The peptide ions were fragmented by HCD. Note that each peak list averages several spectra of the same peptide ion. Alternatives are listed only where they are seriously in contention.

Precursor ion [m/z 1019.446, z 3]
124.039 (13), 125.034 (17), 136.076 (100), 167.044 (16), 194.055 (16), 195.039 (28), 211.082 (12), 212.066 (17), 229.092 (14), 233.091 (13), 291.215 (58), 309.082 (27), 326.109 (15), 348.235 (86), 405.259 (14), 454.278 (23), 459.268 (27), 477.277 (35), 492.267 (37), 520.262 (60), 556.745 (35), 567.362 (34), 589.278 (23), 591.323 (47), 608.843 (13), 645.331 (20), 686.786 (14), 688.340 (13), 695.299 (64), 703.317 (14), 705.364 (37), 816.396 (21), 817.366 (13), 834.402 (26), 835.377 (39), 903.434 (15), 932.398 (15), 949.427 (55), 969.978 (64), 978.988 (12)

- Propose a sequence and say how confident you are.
  [iTRAQ4plex]-NNFSNNNYNYYVNNNNDENNEGK[iTRAQ4plex]
P(correct): 99%

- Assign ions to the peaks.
  immonium Y 136.076 | y2 348.235 | b3 520.262 | y1 291.215 | b7 949.427 | y4 591.323 | b6 835.377 | a3 492.267 | y5 705.364 | y3 477.277 | y3-H2O 459.268 | y6 834.402 | y6-H2O 816.396 | b7-NH3 932.398 | internal NN 229.092 | y11++ 703.317 | b6-H2O 817.366 | y5-NH3 688.340

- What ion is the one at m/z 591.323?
  m/z 591.323 corresponds to y4, i.e. the last 4 residues (NEGK), charge 1+.